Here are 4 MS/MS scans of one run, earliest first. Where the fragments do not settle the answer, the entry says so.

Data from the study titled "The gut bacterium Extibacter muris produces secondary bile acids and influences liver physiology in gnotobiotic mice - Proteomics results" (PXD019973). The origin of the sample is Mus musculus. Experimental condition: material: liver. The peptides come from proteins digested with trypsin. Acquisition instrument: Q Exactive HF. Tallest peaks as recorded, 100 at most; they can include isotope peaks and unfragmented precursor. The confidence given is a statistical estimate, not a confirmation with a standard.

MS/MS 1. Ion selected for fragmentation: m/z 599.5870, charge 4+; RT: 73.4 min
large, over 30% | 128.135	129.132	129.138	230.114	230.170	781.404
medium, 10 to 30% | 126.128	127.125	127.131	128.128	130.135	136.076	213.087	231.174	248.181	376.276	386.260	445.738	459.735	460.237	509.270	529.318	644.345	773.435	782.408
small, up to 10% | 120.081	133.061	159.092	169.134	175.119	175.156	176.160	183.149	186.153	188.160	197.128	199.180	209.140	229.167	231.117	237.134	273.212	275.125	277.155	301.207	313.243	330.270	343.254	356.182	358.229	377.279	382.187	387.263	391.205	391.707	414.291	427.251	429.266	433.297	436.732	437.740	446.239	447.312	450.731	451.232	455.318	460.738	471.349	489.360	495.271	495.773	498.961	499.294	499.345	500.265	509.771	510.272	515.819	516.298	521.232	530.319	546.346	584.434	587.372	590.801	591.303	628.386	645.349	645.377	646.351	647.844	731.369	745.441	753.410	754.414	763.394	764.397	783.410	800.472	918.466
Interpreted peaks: 376.276 -> y1, 447.312 -> y2, 301.207 -> b1, 414.291 -> b2, 529.318 -> b3, 273.212 -> a1, 230.170 -> whole tag, 126.128 -> tag reporter, 127.125 -> tag reporter, 127.131 -> tag reporter, 128.128 -> tag reporter, 128.135 -> tag reporter, 129.132 -> tag reporter, 129.138 -> tag reporter, 130.135 -> tag reporter, 231.174 -> whole tag iso1, 377.279 -> y1 iso1, 530.319 -> b3 iso1
Top candidate: (tmt)-ALDLLMESNAIIQSM(ox)AAK(tmt) picked at isotope +2
Chance of being right: 40%

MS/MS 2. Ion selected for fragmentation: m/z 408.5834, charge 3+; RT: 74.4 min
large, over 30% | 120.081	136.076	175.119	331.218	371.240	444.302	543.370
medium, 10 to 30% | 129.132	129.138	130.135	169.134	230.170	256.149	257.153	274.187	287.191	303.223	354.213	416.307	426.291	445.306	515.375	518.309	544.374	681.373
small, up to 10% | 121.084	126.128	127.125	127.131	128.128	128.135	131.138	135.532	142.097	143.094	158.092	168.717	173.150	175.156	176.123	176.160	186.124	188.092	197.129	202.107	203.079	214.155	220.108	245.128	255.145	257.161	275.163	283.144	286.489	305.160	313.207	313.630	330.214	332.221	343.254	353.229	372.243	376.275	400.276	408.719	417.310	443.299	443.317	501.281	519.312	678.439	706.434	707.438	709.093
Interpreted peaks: 175.119 -> y1, 274.187 -> y2, 371.240 -> y3, 186.124 -> y3^2+, 518.309 -> y4, 681.373 -> y5, 331.218 -> b1, 444.302 -> b2, 543.370 -> b3, 706.434 -> b4, 158.092 -> y1-NH3, 257.161 -> y2-NH3, 353.229 -> y3-H2O, 354.213 -> y3-NH3, 501.281 -> y4-NH3, 426.291 -> b2-H2O, 303.223 -> a1, 416.307 -> a2, 515.375 -> a3, 678.439 -> a4, 169.134 -> PV-CO internal, 197.129 -> PV internal, 245.128 -> FP internal, 120.081 -> imm(F), 136.076 -> imm(Y), 230.170 -> whole tag, 126.128 -> tag reporter, 127.125 -> tag reporter, 127.131 -> tag reporter, 128.128 -> tag reporter, 128.135 -> tag reporter, 129.132 -> tag reporter, 129.138 -> tag reporter, 130.135 -> tag reporter, 131.138 -> tag reporter, 121.084 -> imm(F) iso1, 176.123 -> y1 iso1, 332.221 -> b1 iso1, 372.243 -> y3 iso1, 417.310 -> a2 iso1, 445.306 -> b2 iso1, 519.312 -> y4 iso1, 544.374 -> b3 iso1, 707.438 -> b4 iso1
Top candidate: (tmt)-TIVYFPVR
Chance of being right: 99%
Modified residues: a TMT 6/10/11-plex tag on the N-terminus; Chemical formula: C57[13C]4H95N12[15N]O13; Mass error: +0.6 ppm; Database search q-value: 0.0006; Residues the ladder does not order: none

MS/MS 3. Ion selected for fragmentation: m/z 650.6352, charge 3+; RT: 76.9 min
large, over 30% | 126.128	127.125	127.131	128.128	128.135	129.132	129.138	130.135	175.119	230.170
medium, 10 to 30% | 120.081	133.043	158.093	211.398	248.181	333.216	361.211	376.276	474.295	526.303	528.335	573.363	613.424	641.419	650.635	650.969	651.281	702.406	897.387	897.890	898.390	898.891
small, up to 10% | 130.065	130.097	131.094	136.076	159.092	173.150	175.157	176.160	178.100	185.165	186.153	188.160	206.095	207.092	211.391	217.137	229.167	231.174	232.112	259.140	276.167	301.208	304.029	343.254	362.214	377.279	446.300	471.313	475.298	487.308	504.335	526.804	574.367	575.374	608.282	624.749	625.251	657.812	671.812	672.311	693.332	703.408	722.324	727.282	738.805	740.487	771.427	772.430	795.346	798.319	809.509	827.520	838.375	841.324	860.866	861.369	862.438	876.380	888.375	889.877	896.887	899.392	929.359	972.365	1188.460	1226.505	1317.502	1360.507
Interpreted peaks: no ion series assigned
Top candidate: unassigned

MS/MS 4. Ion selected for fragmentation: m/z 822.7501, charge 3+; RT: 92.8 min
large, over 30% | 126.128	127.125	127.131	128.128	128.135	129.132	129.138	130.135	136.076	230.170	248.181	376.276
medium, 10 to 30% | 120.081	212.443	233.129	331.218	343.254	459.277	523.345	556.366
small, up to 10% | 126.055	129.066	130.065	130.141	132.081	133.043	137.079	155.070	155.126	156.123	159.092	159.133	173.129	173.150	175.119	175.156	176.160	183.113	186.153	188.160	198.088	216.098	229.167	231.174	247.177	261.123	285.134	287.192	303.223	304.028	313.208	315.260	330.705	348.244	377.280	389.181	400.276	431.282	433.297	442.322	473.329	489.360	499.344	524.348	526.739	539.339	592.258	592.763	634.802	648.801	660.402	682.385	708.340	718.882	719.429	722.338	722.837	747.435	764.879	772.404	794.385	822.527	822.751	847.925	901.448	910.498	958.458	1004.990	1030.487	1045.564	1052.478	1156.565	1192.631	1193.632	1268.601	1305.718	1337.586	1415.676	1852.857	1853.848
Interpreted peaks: no ion series assigned
Top candidate: no confident match